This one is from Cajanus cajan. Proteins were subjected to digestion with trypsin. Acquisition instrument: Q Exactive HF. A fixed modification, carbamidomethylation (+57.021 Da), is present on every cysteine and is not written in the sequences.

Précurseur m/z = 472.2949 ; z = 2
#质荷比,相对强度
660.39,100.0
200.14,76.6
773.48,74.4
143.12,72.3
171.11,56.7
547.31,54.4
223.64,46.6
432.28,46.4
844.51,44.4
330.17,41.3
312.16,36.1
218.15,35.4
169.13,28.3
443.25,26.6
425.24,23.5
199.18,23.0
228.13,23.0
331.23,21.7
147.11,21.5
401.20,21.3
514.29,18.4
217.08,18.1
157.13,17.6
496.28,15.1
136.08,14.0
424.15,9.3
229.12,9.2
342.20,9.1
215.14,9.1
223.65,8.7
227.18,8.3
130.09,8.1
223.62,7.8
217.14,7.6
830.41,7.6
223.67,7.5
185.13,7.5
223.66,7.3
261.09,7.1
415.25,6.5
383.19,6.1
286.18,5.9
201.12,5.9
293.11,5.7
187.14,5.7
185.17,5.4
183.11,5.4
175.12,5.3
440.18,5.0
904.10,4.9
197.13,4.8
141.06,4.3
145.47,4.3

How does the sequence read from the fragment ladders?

The precursor appears at m/z 472.2949 with charge 2+; its neutral mass is 942.575 Da.

Starting from water plus a proton (19.018), the y series reads from the C-terminus:
y1 147.11: +128.09 = K
y2 218.15: +71.04 = A
y3 331.23: +113.08 = L/I
y4 432.28: +101.05 = T
y5 547.31: +115.03 = D
y6 660.39: +113.08 = L/I
y7 773.48: +113.09 = L/I
y8 844.51: +71.03 = A
Final y -> MH+: 99.07 = V

The matched peptide is VAILDTLAK, calculated mass 942.575 Da. The mass differences alone cannot distinguish L from I.

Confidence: high, 99%
Ion assignments: 147.11 y1 | 218.15 y2 | 331.23 y3 | 432.28 y4 | 547.31 y5 | 660.39 y6 | 773.48 y7 | 844.51 y8 | 171.11 b2 | 130.09 y1-NH3 | 200.14 y2-H2O | 201.12 y2-NH3 | 415.25 y4-NH3 | 143.12 a2 | 157.13 int(AI-CO) | 185.13 int(AI) | 187.14 int(TL-CO) | 197.13 int(TL-H2O) | 199.18 int(IL-CO) | 215.14 int(TL) | 217.08 int(DT) | 227.18 int(IL) | 229.12 int(LD) | 286.18 int(TLA) | 312.16 int(LDT-H2O) | 330.17 int(LDT) | 342.20 int(ILD) | 401.20 int(DTLA) | 443.25 int(ILDT)